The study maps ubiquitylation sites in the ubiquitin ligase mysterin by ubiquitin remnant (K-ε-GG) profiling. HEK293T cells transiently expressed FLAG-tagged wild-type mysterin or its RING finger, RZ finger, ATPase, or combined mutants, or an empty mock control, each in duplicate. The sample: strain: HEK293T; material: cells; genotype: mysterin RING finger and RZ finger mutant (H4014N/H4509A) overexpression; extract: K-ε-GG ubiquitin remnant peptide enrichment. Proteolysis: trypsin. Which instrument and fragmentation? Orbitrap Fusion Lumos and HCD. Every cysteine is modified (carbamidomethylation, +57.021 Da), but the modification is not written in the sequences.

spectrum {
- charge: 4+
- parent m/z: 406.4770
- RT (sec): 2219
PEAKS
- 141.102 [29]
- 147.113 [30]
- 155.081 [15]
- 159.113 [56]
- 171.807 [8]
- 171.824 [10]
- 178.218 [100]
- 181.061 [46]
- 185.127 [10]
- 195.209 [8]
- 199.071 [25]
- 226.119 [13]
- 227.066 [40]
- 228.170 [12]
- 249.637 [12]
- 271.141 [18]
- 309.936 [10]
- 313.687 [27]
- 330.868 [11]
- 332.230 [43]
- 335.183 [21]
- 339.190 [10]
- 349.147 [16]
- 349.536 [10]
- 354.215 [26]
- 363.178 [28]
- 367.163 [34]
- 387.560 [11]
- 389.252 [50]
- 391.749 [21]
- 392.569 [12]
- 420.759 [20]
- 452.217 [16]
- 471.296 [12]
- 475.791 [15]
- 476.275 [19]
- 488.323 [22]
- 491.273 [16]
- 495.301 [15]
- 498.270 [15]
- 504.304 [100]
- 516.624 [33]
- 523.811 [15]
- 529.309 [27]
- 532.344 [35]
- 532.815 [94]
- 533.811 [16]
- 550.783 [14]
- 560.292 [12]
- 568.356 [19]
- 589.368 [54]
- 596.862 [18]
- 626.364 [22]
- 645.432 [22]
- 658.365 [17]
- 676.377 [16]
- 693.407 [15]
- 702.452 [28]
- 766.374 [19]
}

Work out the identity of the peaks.
| m/z | ion |
|---|---|
| 147.113 | y1 |
| 226.119 | int PGA |
| 227.066 | b2-H2O |
| 354.215 | int KPGA |
| 363.178 | int PGAH |
| 389.252 | y2 |
| 452.217 | b9-H2O^2 |
| 471.296 | y3-NH3 |
| 488.323 | y3 |
| 523.811 | y9-H2O^2 |
| 532.815 | y9^2 |
| 589.368 | y4 |
| 596.862 | y10^2 |
| 702.452 | y5 |
| 766.374 | b8-H2O |

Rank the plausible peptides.
- EDSVKPGAHLTVK[+114.0429]K: almost certain, 98%

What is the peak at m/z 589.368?
The peak at m/z 589.368 comes from y4, that is, the last 4 residues (TVKK), charge 1+.

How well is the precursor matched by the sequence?
Calculation gives m/z 406.4770, hence an error of +0.1 ppm.

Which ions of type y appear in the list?
y1, y2, y3, y4, y5, y9 and y10.

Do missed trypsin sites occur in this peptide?
No, none.